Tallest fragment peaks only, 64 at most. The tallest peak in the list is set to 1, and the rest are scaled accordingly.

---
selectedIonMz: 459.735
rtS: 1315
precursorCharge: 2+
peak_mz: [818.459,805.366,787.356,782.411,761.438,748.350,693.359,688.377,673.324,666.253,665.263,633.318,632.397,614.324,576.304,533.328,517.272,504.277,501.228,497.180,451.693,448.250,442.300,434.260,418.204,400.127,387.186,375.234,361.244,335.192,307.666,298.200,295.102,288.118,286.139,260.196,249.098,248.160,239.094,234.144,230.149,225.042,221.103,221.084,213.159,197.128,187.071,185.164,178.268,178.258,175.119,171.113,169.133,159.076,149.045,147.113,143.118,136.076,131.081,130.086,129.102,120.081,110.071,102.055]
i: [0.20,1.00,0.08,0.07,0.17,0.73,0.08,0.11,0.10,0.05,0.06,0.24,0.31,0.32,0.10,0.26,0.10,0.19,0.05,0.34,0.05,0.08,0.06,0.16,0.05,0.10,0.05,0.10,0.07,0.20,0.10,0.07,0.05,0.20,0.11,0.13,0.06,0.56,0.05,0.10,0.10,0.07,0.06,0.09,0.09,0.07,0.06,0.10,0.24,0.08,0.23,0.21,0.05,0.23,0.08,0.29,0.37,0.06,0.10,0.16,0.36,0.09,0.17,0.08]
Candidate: GLGDQSVSR (98%)
Theoretical neutral mass: 917.4567 Da | Intensity explained: 18% | Protein: Sorbin and SH3 domain containing 2 (SORBS2, A0A8I5NQ01) | Protein positions: 609-617
Identified fragments:
143.118 → a2
171.113 → b2
175.119 → y1
448.250 → y4
576.304 → y5
673.324 → y6-H2O
748.350 → y7
Likely also present: TGEVVVTSK (2+, m/z 460.26): y1 147.113, b2 159.076, y2 234.144, b3 288.118, y3 335.192, b4 387.186, y4 434.260, y5 533.328, y6 632.397, y7 761.438, y8 818.459

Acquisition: Experimental condition: organism: Papio (baboon). The digest was prepared with trypsin. Run on Orbitrap Fusion Lumos, fragmented with HCD.